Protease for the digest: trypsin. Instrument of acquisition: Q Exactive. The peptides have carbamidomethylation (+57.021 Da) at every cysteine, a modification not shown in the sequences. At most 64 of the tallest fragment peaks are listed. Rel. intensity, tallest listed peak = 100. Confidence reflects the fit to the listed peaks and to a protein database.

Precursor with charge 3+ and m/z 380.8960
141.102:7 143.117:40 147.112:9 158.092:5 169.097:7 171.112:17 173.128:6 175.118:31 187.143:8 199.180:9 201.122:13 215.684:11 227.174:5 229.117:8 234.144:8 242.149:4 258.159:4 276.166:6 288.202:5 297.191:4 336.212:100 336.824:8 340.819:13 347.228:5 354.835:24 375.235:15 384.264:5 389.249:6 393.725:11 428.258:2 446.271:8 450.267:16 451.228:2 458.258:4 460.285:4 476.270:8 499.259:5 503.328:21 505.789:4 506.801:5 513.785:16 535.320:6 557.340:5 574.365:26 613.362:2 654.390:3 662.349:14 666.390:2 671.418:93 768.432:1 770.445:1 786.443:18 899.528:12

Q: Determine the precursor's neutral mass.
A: Multiplying (m/z − 1.00728) by 3 gives a neutral mass of 1139.666 Da.

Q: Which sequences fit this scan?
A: AGIIDPAKVTR
Conf.: 0.99
Also possible: none close

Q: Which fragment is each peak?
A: 141.102 (internal-PA-CO), 143.117 (internal-GI-CO), 158.092 (y1-NH3), 169.097 (internal-PA), 171.112 (internal-GI), 173.128 (internal-VT-CO), 175.118 (y1), 199.180 (internal-II-CO), 201.122 (internal-VT), 227.174 (internal-II), 229.117 (internal-ID), 242.149 (b3), 276.166 (y2), 297.191 (internal-PAK), 336.212 (y6²⁺), 375.235 (y3), 393.725 (y7²⁺), 450.267 (y8²⁺), 503.328 (y4), 535.320 (y10²⁺), 557.340 (y5-NH3), 574.365 (y5), 654.390 (y6-NH3), 671.418 (y6), 768.432 (y7-H2O), 786.443 (y7), 899.528 (y8)

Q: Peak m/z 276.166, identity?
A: The identity of the m/z 276.166 peak is y2: the last 2 residues (TR), charge 1+.

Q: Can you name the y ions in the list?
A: y1, y2, y3, y4, y5, y6, y7, y8 and y10.

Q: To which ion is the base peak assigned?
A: The ion y6²⁺ accounts for m/z 336.212: the last 6 residues (PAKVTR), charge 2+.